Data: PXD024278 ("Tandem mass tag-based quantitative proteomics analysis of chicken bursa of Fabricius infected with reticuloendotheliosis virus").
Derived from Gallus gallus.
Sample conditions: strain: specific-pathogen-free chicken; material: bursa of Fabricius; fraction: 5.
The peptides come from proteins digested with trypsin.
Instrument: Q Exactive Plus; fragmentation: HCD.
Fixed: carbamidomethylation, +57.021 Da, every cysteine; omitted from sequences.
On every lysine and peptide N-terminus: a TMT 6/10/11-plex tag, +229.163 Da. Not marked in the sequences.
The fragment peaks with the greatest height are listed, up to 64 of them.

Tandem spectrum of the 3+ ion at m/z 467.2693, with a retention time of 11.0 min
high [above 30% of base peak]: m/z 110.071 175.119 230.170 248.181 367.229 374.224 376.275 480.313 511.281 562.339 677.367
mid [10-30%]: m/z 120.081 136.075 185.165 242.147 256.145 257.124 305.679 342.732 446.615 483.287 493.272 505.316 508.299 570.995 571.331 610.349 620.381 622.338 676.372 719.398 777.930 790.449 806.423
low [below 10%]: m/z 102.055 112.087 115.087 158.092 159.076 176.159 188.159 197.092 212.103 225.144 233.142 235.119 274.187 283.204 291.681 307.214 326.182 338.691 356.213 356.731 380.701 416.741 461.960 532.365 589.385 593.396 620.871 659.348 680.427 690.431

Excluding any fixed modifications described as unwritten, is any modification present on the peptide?
No, none to report.

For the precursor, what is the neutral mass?
1398.786 Da = 3 × (m/z − 1.00728).

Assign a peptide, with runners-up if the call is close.
HTAADLGEK (90%)

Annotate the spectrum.
imm. E: 102.055
imm. H: 110.071
intact tag: 230.170
b4 2+: 305.679
b1: 367.229
y1: 376.275
y2: 505.316
y3: 562.339
b4: 610.349
y5: 790.449

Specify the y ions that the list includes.
y1, y2, y3 and y5.

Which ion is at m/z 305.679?
Ion: b4 2+. m/z: 305.679. Corresponds to the first 4 residues (HTAA), charge 2+.

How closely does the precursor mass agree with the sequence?
Since the calculated m/z is 467.2697, the error works out to -0.9 ppm.

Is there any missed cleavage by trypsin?
Zero missed sites.